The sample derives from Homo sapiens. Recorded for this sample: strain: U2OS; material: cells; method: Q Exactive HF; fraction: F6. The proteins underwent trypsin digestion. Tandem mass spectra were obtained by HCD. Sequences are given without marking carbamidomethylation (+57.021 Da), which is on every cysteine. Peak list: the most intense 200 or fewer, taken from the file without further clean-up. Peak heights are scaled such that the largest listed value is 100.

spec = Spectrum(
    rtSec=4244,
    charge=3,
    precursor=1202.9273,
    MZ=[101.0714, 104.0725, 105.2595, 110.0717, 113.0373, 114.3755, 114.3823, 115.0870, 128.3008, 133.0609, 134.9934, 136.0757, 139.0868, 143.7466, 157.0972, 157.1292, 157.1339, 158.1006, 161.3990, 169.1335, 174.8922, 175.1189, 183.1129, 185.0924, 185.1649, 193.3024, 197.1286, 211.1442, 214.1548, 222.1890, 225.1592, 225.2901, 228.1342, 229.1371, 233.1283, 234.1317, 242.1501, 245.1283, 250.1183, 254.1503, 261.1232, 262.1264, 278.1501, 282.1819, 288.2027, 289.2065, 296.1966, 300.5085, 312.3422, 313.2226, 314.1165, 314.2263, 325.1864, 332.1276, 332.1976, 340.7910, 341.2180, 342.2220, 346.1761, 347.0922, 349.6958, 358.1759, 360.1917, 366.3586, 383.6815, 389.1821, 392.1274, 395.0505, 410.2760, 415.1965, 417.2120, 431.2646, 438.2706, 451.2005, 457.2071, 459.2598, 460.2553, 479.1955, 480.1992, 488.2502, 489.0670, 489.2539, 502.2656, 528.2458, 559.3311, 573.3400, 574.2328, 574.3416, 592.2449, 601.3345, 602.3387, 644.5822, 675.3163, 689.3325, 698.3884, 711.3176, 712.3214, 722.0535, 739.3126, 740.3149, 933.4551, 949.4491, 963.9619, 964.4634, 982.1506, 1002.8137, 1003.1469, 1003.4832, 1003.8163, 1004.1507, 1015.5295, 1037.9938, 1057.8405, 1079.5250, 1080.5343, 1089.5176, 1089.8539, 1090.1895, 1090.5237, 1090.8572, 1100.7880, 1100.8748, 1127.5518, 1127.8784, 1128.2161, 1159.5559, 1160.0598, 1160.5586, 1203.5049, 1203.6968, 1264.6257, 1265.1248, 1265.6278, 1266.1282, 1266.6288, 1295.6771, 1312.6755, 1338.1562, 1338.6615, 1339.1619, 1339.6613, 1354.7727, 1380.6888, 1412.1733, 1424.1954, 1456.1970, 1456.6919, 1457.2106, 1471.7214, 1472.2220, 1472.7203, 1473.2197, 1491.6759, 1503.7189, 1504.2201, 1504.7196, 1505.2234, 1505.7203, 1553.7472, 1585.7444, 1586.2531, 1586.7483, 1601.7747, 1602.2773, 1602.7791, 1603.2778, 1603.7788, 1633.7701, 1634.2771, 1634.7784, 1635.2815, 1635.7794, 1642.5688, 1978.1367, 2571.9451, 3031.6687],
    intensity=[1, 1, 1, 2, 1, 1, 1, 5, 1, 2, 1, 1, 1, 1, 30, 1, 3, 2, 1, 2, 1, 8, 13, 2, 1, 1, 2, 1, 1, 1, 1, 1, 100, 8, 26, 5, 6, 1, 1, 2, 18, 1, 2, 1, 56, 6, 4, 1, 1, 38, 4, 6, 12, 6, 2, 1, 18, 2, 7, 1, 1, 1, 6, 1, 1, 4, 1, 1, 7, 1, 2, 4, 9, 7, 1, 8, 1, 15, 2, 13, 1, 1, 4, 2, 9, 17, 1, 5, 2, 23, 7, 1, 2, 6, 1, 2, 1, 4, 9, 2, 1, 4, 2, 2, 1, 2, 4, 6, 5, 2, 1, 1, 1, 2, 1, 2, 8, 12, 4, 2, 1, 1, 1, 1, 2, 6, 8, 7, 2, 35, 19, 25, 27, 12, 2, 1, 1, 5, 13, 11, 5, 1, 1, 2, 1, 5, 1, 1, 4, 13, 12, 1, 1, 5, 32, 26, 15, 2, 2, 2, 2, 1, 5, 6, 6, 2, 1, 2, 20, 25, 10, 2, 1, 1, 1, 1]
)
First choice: VGALPYPSM(ox)FPLPFFPAFSQSMYPFPDRDLR
Probability: 90%
Modified residues: oxidation on M9; Theoretical neutral mass: 3605.7516 Da; Precursor error: +2.3 ppm; Intensity explained: 62%
Interpreted peaks: 101.0714 (Imm-Q), 136.0757 (Imm-Y), 139.0868 (b2-H2O+), 157.0972 (b2+), 158.1006 (b2+ isotope), 175.1189 (y1+), 185.0924 (internal-PS), 211.1442 (internal-LP), 228.1342 (b3+), 229.1371 (b3+ isotope), 233.1283 (internal-PY-CO), 234.1317 (internal-PY-CO isotope), 242.1501 (internal-GAL), 245.1283 (internal-FP), 261.1232 (internal-PY), 262.1264 (internal-PY isotope), 282.1819 (internal-ALP), 288.2027 (y2+), 289.2065 (y2+ isotope), 313.2226 (a4+), 314.1165 (internal-PSM(ox)-H2O), 314.2263 (a4+ isotope), 332.1276 (internal-PSM(ox)), 341.2180 (b4+), 342.2220 (b4+ isotope), 358.1759 (internal-PYP), 410.2760 (a5+), 438.2706 (b5+), 457.2071 (internal-PFPD), 479.1955 (internal-PSM(ox)F), 480.1992 (internal-PSM(ox)F isotope), 559.3311 (y4+), 573.3400 (a6+), 574.3416 (a6+ isotope), 592.2449 (internal-PYPSM(ox)), 601.3345 (b6+), 602.3387 (b6+ isotope), 689.3325 (internal-PSM(ox)FPL), 698.3884 (b7+), 739.3126 (internal-PYPSM(ox)F), 740.3149 (internal-PYPSM(ox)F isotope), 963.9619 (y16++), 964.4634 (y16++ isotope), 1015.5295 (y8+), 1079.5250 (b10+), 1080.5343 (b10+ isotope), 1159.5559 (y19++), 1160.0598 (y19++ isotope), 1160.5586 (y19++ 2nd isotope), 1264.6257 (y21++), 1265.1248 (y21++ isotope), 1265.6278 (y21++ 2nd isotope), 1266.1282 (y21++ 3rd isotope), 1338.1562 (y22++), 1338.6615 (y22++ isotope), 1339.1619 (y22++ 2nd isotope), 1339.6613 (y22++ 3rd isotope), 1471.7214 (y25-CH4SO++), 1472.2220 (y25-CH4SO++ isotope), 1472.7203 (y25-CH4SO++ 2nd isotope), 1473.2197 (y25-CH4SO++ 3rd isotope), 1503.7189 (y25++), 1601.7747 (y27-CH4SO++), 1602.2773 (y27-CH4SO++ isotope), 1602.7791 (y27-CH4SO++ 2nd isotope), 1603.2778 (y27-CH4SO++ 3rd isotope), 1633.7701 (y27++)